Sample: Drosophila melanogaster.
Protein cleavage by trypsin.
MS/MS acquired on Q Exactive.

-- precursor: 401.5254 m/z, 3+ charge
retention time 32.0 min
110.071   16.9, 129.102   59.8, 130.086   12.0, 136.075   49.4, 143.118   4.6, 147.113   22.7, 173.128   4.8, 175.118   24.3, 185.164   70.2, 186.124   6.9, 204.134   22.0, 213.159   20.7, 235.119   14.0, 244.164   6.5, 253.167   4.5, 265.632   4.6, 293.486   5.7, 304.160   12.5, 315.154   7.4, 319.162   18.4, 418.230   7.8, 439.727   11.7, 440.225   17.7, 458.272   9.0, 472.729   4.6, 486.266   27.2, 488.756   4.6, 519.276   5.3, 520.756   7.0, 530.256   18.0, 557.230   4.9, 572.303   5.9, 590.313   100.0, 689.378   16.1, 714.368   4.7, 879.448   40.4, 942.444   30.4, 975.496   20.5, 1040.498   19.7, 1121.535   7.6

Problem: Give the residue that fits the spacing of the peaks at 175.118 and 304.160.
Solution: The gap equals 129.042 and corresponds to glutamate (E), which has a residue mass of 129.043.

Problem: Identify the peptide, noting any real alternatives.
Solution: YPHM(ox)KPEER
Reliability: 95%

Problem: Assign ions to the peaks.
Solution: imm(H) = 110.071; imm(Y) = 136.075; y1 = 175.118; y4++ = 265.632; y2 = 304.160; y4 = 530.256; y7 = 942.444; y8-CH4SO = 975.496
Another precursor seems to contribute: LVATVDGK, charge 2, m/z 401.74; its peaks: y1 = 147.113; y2 = 204.134; b2 = 213.159; y3 = 319.162; y4 = 418.230; y5 = 519.276; y6 = 590.313; y7 = 689.378